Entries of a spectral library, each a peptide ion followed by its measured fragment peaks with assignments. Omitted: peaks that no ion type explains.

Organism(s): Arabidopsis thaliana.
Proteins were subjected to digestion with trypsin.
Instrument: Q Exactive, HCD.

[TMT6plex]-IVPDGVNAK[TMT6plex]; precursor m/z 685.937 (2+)
230.174 100 whole tag
270.112 3 internal-PDG
315.265 45 a1
343.260 95 b1
369.182 4 internal-VPDG
376.283 33 y1
414.338 12 a2
415.335 4 a2 iso1
442.330 64 b2
447.320 15 y2
465.273 5 y7++
561.365 22 y3
654.422 18 b4
660.437 5 y4
711.441 5 b5
717.457 46 y5
782.517 3 a6
810.510 4 b6
832.479 7 y6
911.534 3 y7-H2O
912.512 3 y7-NH3
924.544 5 b7
929.541 75 y7
995.580 3 b8
1028.613 18 y8
Estimated confidence: 0.99

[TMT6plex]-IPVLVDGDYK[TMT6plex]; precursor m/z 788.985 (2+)
136.078 2 Y immonium
169.136 10 internal-PV-CO
185.168 2 internal-VL-CO
197.132 12 internal-PV
213.163 1 internal-VL
230.174 100 whole tag
310.218 10 internal-PVL
311.217 1 internal-PVL iso1
315.265 49 a1
343.260 51 b1
376.282 12 y1
409.287 2 internal-PVLV
440.313 3 b2
511.389 2 a3
524.317 2 internal-PVLVD
539.347 34 y2
617.859 1 y9++
652.471 6 b4
654.376 3 y3
711.400 28 y4
751.542 2 b5
826.429 18 y5
866.567 4 b6
925.497 12 y6
1137.658 2 y8
1216.706 3 y9-H2O
1234.711 39 y9
Estimated confidence: 0.99